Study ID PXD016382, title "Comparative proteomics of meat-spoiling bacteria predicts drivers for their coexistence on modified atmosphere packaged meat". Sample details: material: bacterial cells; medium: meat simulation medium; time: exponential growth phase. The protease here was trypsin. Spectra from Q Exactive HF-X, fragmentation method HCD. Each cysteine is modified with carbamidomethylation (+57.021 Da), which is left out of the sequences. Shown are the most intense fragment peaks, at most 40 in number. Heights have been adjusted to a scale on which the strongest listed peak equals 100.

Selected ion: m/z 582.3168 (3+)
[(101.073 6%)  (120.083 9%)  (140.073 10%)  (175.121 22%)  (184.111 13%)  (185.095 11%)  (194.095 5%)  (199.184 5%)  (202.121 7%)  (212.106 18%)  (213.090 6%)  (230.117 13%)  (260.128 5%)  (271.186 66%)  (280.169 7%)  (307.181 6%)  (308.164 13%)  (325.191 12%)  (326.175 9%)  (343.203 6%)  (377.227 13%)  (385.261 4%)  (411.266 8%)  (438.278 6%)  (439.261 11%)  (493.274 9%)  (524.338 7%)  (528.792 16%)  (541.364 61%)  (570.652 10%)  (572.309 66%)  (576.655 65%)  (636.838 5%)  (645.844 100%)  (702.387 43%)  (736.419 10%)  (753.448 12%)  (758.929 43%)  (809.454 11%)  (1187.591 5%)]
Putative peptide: [Gln->pyro-Glu]-QTLLFSATM[Oxidation]PDPIRR
Confidence in the match: 90%
Mods: cyclisation to pyroglutamate on the N-terminus and oxidation on M9
Molecular formula: C77H125N21O23S
Calculated monoisotopic mass: 1743.8978 Da
Share of listed intensity explained: 36%
Backbone bonds with an ion: 6 of 14
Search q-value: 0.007
Species: Brochothrix thermosphacta
Observed mass: 1743.929 Da
Assigned peaks:
Q immonium 101.073
F immonium 120.083
y1 175.121
a2 185.095
b2 213.090
internal-SAT 260.128
y4²⁺ 271.186
b3-H2O 308.164
b3 326.175
y6²⁺ 377.227
a4 411.266
b4 439.261
y4-NH3 524.338
y4 541.364
y6-NH3 736.419
y6 753.448